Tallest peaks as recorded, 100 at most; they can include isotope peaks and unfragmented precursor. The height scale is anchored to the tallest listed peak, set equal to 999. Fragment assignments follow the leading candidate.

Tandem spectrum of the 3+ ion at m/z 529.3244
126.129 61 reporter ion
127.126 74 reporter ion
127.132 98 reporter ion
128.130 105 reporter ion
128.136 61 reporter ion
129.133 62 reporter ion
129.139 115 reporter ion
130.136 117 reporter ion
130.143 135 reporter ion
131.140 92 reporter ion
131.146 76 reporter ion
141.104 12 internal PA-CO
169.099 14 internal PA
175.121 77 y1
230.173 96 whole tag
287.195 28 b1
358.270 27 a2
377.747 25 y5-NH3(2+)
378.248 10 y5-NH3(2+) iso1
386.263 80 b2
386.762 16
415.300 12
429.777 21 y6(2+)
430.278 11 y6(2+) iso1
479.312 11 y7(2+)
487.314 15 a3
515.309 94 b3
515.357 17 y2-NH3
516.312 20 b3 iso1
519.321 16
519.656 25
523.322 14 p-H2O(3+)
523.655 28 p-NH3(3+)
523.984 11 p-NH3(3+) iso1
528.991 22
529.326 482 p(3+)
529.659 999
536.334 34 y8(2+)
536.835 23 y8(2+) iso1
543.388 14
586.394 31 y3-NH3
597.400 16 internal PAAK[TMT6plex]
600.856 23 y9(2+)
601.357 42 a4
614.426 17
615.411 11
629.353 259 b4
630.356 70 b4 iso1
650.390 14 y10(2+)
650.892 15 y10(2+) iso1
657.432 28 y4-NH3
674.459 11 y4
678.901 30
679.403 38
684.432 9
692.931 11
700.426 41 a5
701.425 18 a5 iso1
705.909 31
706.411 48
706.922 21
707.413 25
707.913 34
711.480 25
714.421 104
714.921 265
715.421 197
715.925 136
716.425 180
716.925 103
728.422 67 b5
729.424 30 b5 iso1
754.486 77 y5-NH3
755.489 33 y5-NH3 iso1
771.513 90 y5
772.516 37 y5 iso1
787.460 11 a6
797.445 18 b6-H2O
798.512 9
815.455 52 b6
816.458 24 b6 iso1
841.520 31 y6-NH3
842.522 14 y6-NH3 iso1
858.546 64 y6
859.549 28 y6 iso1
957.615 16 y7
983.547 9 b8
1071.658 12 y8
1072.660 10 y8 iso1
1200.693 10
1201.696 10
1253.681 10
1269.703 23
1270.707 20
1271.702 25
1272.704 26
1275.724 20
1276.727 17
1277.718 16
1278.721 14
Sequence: [TMT6plex]-GVENVSPAAK[TMT6plex]R
Reliability: 99%
PTMs: a TMT 6/10/11-plex tag on the N-terminus and a TMT 6/10/11-plex tag on K10 | Error: +10.1 ppm | Bonds covered: 9 of 10 | Source protein: 2-hydroxyglutaryl-CoA dehydratase D-component (Dhaf_3912, B8FSD9) | Residues: 232-242 | Taxon: Desulfitobacterium hafniense | Residues whose order the peaks leave open: A9-K10

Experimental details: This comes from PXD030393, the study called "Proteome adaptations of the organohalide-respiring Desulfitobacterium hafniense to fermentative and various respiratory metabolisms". Species sampled: Desulfitobacterium hafniense DCB-2. Sample conditions: strain: DCB-2; material: cells; extract: OFF-Gel peptide fraction; fraction: 12. enzyme=trypsin. The instrument in this experiment was Orbitrap Fusion Lumos; ions were fragmented by HCD.